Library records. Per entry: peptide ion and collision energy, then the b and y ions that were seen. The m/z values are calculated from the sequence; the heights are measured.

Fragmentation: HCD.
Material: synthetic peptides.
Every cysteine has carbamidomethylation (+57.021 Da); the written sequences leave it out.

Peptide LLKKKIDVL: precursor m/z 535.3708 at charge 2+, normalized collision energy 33
	132.102 ... 207 "y1"
	227.175 ... 274 "b2"
	231.170 ... 240 "y2"
	242.186 ... 138 "b4++"
	306.234 ... 11 "b5++"
	346.197 ... 10 "y3"
	355.270 ... 23 "b3"
	362.776 ... 41 "b6++"
	420.289 ... 416 "b7++"
	422.287 ... 535 "y7++"
	459.281 ... 23 "y4"
	469.823 ... 999 "b8++"
	478.829 ... 740 "y8++"
	483.365 ... 68 "b4"
	587.376 ... 243 "y5"
	611.460 ... 123 "b5"
	715.471 ... 622 "y6"
	724.544 ... 152 "b6"
	839.571 ... 265 "b7"
	843.566 ... 955 "y7"
	938.640 ... 137 "b8"
	956.650 ... 161 "y8"

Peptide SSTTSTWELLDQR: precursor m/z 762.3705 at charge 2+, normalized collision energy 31
	175.071 ... 94 "b2"
	175.119 ... 84 "y1"
	276.119 ... 24 "b3"
	303.178 ... 999 "y2"
	377.167 ... 39 "b4"
	418.204 ... 254 "y3"
	464.199 ... 11 "b5"
	480.251 ... 14 "y7++"
	530.775 ... 4 "y8++"
	531.289 ... 240 "y4"
	644.373 ... 371 "y5"
	675.338 ... 5 "y11++"
	751.326 ... 7 "b7"
	773.415 ... 495 "y6"
	880.368 ... 6 "b8"
	959.495 ... 634 "y7"
	993.452 ... 5 "b9"
	1060.542 ... 435 "y8"
	1147.574 ... 481 "y9"
	1248.622 ... 195 "y10"
	1349.670 ... 47 "y11"

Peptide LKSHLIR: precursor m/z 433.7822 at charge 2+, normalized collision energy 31
	175.119 ... 188 "y1"
	242.186 ... 116 "b2"
	269.677 ... 59 "y4++"
	288.203 ... 50 "y2"
	313.193 ... 130 "y5++"
	377.240 ... 249 "y6++"
	401.287 ... 83 "y3"
	538.346 ... 171 "y4"
	625.378 ... 999 "y5"
	753.473 ... 135 "y6"

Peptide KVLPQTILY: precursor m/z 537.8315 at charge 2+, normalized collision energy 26
	182.081 ... 525 "y1"
	228.171 ... 18 "b2"
	283.687 ... 6 "b5++"
	295.165 ... 453 "y2"
	334.211 ... 94 "b6++"
	341.255 ... 357 "b3"
	390.753 ... 113 "b7++"
	408.249 ... 11 "y3"
	447.295 ... 59 "b8++"
	509.297 ... 26 "y4"
	566.366 ... 50 "b5"
	637.356 ... 11 "y5"
	667.414 ... 277 "b6"
	734.408 ... 387 "y6"
	780.498 ... 999 "b7"
	847.492 ... 28 "y7"
	893.582 ... 641 "b8"

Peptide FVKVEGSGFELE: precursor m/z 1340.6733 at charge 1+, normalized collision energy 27
	247.144 ... 73 "b2"
	375.239 ... 172 "b3"
	390.187 ... 35 "y3"
	474.307 ... 549 "b4"
	537.255 ... 57 "y4"
	603.350 ... 711 "b5"
	660.372 ... 241 "b6"
	738.330 ... 242 "y7"
	747.404 ... 331 "b7"
	804.425 ... 197 "b8"
	867.373 ... 383 "y8"
	951.493 ... 471 "b9"
	966.441 ... 232 "y9"
	1080.536 ... 799 "b10"
	1094.536 ... 653 "y10"
	1193.605 ... 999 "y11"
	1193.620 ... 999 "b11"

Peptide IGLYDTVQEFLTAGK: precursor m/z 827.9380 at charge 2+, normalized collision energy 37
	171.113 ... 906 "b2"
	204.134 ... 803 "y2"
	275.171 ... 800 "y3"
	284.197 ... 657 "b3"
	376.219 ... 999 "y4"
	489.303 ... 463 "y5"
	636.372 ... 462 "y6"
	765.414 ... 325 "y7"
	893.473 ... 543 "y8"
	992.541 ... 362 "y9"
	1208.616 ... 307 "y11"

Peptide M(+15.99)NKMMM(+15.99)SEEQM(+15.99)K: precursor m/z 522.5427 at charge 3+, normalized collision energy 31
	147.113 ... 430 "y1"
	262.086 ... 149 "b2"
	294.148 ... 357 "y2"
	326.634 ... 48 "b5++"
	384.166 ... 115 "y6++"
	390.181 ... 118 "b3"
	400.152 ... 147 "b6++"
	422.207 ... 171 "y3"
	443.668 ... 53 "b7++"
	457.683 ... 85 "y7++"
	521.221 ... 369 "b4"
	551.249 ... 740 "y4"
	652.262 ... 392 "b5"
	652.771 ... 278 "y10++"
	680.292 ... 309 "y5"
	709.793 ... 261 "y11++"
	767.324 ... 999 "y6"
	799.297 ... 65 "b6"
	914.359 ... 148 "y7"
	1045.400 ... 100 "y8"

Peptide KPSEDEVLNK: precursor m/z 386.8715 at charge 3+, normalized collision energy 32
	147.113 ... 498 "y1"
	157.097 ... 90 "b3++"
	187.624 ... 29 "y3++"
	226.155 ... 389 "b2"
	261.156 ... 937 "y2"
	313.187 ... 96 "b3"
	374.240 ... 999 "y3"
	442.230 ... 169 "b4"
	473.308 ... 344 "y4"
	557.257 ... 643 "b5"
	686.299 ... 649 "b6"

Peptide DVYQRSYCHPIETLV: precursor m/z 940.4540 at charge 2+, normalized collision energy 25
	231.170 ... 25 "y2"
	332.218 ... 18 "y3"
	378.166 ... 12 "b3"
	461.261 ... 42 "y4"
	605.259 ... 225 "b9++"
	653.785 ... 101 "b10++"
	662.326 ... 46 "b5"
	671.397 ... 484 "y6"
	710.327 ... 575 "b11++"
	749.358 ... 20 "b6"
	774.849 ... 980 "b12++"
	808.456 ... 112 "y7"
	825.372 ... 950 "b13++"
	833.406 ... 82 "y13++"
	881.914 ... 999 "b14++"
	882.941 ... 165 "y14++"
	912.421 ... 66 "b7"
	968.487 ... 44 "y8"
	1072.452 ... 157 "b8"
	1209.511 ... 661 "b9"
	1218.582 ... 21 "y10"
	1419.647 ... 24 "b11"

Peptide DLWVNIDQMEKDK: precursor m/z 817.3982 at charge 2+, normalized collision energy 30
	147.113 ... 60 "y1"
	229.118 ... 162 "b2"
	262.140 ... 115 "y2"
	390.235 ... 117 "y3"
	415.198 ... 683 "b3"
	503.747 ... 8 "y8++"
	514.266 ... 159 "b4"
	519.277 ... 102 "y4"
	560.769 ... 105 "y9++"
	610.303 ... 170 "y10++"
	628.309 ... 85 "b5"
	650.318 ... 80 "y5"
	703.343 ... 497 "y11++"
	741.393 ... 69 "b6"
	759.885 ... 205 "y12++"
	778.376 ... 202 "y6"
	856.420 ... 8 "b7"
	893.403 ... 415 "y7"
	1006.487 ... 240 "y8"
	1120.530 ... 999 "y9"
	1219.599 ... 538 "y10"
	1405.678 ... 87 "y11"
	1487.683 ... 21 "b12"

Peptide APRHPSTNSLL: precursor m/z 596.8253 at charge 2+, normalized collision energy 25
	132.102 ... 19 "y1"
	169.097 ... 7 "b2"
	245.186 ... 66 "y2"
	325.198 ... 43 "b3"
	332.218 ... 18 "y3"
	374.198 ... 17 "b7++"
	431.220 ... 177 "b8++"
	446.261 ... 12 "y4"
	462.257 ... 287 "b4"
	474.736 ... 944 "b9++"
	531.278 ... 999 "b10++"
	547.309 ... 17 "y5"
	559.310 ... 22 "b5"
	561.307 ... 60 "y10++"
	634.341 ... 5 "y6"
	646.342 ... 46 "b6"
	731.393 ... 159 "y7"
	747.390 ... 50 "b7"
	861.433 ... 74 "b8"
	868.452 ... 27 "y8"
	948.465 ... 84 "b9"
	1024.553 ... 15 "y9"
	1061.549 ... 29 "b10"